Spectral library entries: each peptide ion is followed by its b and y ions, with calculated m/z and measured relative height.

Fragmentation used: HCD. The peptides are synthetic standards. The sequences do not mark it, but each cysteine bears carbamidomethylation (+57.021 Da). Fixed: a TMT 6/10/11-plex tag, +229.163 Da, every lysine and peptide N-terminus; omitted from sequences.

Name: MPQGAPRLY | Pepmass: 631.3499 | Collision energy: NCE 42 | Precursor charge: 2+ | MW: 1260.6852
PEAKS
{182.081, 0.070} (y1)
{295.165, 0.060} (y2)
{361.211, 1.000} (b1)
{451.266, 0.050} (y3)
{458.263, 0.050} (b2)
{484.271, 0.160} (b7^2)
{548.319, 0.280} (y4)
{586.322, 0.160} (b3)
{619.356, 0.070} (y5)
{643.344, 0.550} (b4)
{676.378, 0.260} (y6)
{714.381, 0.460} (b5)
{804.436, 0.150} (y7)
{811.433, 0.050} (b6)
{901.489, 0.950} (y8)

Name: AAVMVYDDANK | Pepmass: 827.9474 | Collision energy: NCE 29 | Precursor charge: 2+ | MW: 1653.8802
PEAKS
{301.207, 0.370} (b1)
{372.244, 0.620} (b2)
{376.276, 0.410} (y1)
{471.313, 0.830} (b3)
{490.319, 0.190} (y2)
{561.356, 0.980} (y3)
{602.353, 1.000} (b4)
{676.383, 0.520} (y4)
{701.422, 0.650} (b5)
{791.410, 0.190} (y5)
{864.485, 0.140} (b6)
{954.473, 0.820} (y6)
{979.512, 0.410} (b7)
{1053.541, 0.440} (y7)
{1094.539, 0.630} (b8)
{1184.582, 0.600} (y8)
{1279.619, 0.120} (b10)
{1283.650, 0.260} (y9)
{1354.687, 0.320} (y10)

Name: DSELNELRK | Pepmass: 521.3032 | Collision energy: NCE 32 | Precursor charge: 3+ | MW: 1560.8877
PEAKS
{266.692, 0.019} (y2^2)
{323.234, 1.000} (y3^2)
{345.197, 0.132} (b1)
{376.276, 0.245} (y1)
{432.229, 0.038} (b2)
{444.777, 0.019} (y5^2)
{501.319, 0.302} (y6^2)
{561.272, 0.377} (b3)
{565.840, 0.019} (y7^2)
{593.817, 0.076} (b8^2)
{609.356, 0.283} (y8^2)
{674.356, 0.151} (b4)
{788.399, 0.170} (b5)
{917.441, 0.377} (b6)
{1030.525, 0.019} (b7)

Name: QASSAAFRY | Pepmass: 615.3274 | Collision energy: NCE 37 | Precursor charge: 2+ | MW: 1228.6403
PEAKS
{182.081, 0.080} (y1)
{338.182, 0.080} (y2)
{358.229, 0.480} (b1)
{429.266, 0.190} (b2)
{485.251, 0.040} (y3)
{516.298, 0.180} (b3)
{524.790, 0.240} (b8^2)
{556.288, 0.050} (y4)
{603.330, 0.410} (b4)
{627.325, 0.060} (y5)
{674.367, 0.790} (b5)
{714.357, 0.090} (y6)
{745.404, 1.000} (b6)
{801.389, 0.200} (y7)
{872.426, 0.410} (y8)
{892.473, 0.250} (b7)

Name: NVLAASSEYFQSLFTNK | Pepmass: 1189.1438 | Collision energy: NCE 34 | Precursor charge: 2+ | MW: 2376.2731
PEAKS
{344.213, 0.580} (b1)
{376.276, 0.440} (y1)
{443.282, 0.950} (b2)
{490.319, 0.290} (y2)
{556.366, 0.950} (b3)
{591.366, 0.460} (y3)
{627.403, 1.000} (b4)
{698.440, 0.670} (b5)
{738.435, 0.490} (y4)
{785.472, 0.160} (b6)
{851.519, 0.230} (y5)
{872.504, 0.160} (b7)
{938.551, 0.440} (y6)
{1001.547, 0.310} (b8)
{1066.609, 0.260} (y7)
{1164.610, 0.240} (b9)
{1213.678, 0.240} (y8)
{1311.678, 0.250} (b10)
{1376.741, 0.180} (y9)
{1439.737, 0.140} (b11)
{1505.784, 0.120} (y10)
{1592.816, 0.110} (y11)
{1679.848, 0.200} (y12)
{1750.885, 0.160} (y13)
{1821.922, 0.140} (y14)

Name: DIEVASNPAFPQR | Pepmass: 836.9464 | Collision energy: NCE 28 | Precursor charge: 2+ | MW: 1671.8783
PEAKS
{175.119, 0.400} (y1)
{303.178, 0.040} (y2)
{345.197, 1.000} (b1)
{400.230, 0.700} (y3)
{458.281, 0.520} (b2)
{547.299, 0.210} (y4)
{587.324, 0.950} (b3)
{618.336, 0.040} (y5)
{686.392, 0.660} (b4)
{715.389, 0.620} (y6)
{757.429, 0.510} (b5)
{829.432, 0.270} (y7)
{844.461, 0.330} (b6)
{916.464, 0.400} (y8)
{958.504, 0.610} (b7)
{987.501, 0.500} (y9)
{1055.557, 0.050} (b8)
{1086.569, 0.390} (y10)
{1126.594, 0.230} (b9)
{1215.612, 0.310} (y11)
{1273.663, 0.280} (b10)
{1328.696, 0.230} (y12)

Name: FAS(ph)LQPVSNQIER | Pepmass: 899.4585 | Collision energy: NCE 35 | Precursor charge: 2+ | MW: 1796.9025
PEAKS
{175.119, 0.820} (y1)
{304.162, 0.090} (y2)
{377.239, 0.880} (b1)
{417.246, 0.100} (y3)
{423.227, 0.040} (y7^2)
{448.276, 0.620} (b2)
{545.304, 0.100} (y4)
{659.347, 0.100} (y5)
{728.358, 0.030} (b4)
{746.379, 0.180} (y6)
{845.448, 0.040} (y7)
{856.417, 0.200} (b5)
{942.500, 1.000} (y8)
{1052.538, 0.080} (b7)
{1070.559, 0.240} (y9)
{1183.643, 0.260} (y10)

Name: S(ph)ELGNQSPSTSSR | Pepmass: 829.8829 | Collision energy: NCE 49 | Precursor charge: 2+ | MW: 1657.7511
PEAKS
{175.119, 1.000} (y1)
{262.151, 0.240} (y2)
{349.183, 0.220} (y3)
{397.169, 0.280} (b1)
{450.231, 0.170} (y4)
{482.228, 0.050} (y9^2)
{526.211, 0.120} (b2)
{537.263, 0.090} (y5)
{634.315, 0.370} (y6)
{639.295, 0.120} (b3)
{721.348, 0.130} (y7)
{810.360, 0.040} (b5)
{849.406, 0.050} (y8)
{1020.470, 0.080} (y10)
{1133.555, 0.060} (y11)

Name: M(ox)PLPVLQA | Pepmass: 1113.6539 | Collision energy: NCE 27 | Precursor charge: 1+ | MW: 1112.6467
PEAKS
{218.114, 0.010} (y2)
{331.198, 0.040} (y3)
{377.206, 0.560} (b1)
{474.258, 0.040} (b2)
{527.319, 0.440} (y5)
{587.342, 1.000} (b3)
{640.403, 0.030} (y6)
{684.395, 0.030} (b4)
{737.456, 0.620} (y7)
{783.464, 0.390} (b5)
{896.548, 0.320} (b6)
{1024.606, 0.270} (b7)